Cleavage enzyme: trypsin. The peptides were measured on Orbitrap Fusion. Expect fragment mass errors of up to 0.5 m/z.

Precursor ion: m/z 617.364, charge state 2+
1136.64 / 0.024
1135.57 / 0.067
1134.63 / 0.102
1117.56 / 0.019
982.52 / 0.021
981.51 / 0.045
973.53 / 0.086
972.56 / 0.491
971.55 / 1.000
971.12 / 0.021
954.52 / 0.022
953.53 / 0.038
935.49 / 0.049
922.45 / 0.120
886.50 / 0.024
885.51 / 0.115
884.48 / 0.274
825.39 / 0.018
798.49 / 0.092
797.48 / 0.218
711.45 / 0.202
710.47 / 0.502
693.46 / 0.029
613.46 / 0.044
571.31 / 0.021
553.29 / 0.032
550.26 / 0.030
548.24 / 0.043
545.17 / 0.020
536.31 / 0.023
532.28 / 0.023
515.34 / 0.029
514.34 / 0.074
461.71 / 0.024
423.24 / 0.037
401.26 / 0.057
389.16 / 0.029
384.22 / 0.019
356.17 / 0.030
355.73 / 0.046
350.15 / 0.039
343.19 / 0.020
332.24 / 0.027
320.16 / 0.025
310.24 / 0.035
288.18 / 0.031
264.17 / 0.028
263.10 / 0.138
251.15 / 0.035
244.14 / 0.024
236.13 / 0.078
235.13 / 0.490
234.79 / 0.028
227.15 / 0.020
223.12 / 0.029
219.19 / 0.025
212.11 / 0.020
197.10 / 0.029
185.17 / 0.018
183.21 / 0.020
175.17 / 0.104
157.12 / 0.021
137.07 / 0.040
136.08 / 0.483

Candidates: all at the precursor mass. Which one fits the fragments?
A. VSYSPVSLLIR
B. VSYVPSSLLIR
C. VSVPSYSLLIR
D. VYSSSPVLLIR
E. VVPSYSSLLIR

Choice D, VYSSSPVLLIR.

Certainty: 99%
Assignments: 175.17 y1 +R, 288.18 y2 +I, 401.26 y3 +L, 514.34 y4 +L, 613.46 y5 +V, 710.47 y6 +P, 355.73 y6++, 797.48 y7 +S, 884.48 y8 +S, 971.55 y9 +S, 1134.63 y10 +Y, 263.10 b2 +VY, 350.15 b3 +S, 157.12 y1-H2O, 384.22 y3-NH3, 693.46 y6-NH3, 953.53 y9-H2O, 1117.56 y10-NH3, 332.24 b3-H2O, 235.13 a2, 136.08 Y immonium, 515.34 y4 M+1, 711.45 y6 M+1, 798.49 y7 M+1, 885.51 y8 M+1, 972.56 y9 M+1, 1135.57 y10 M+1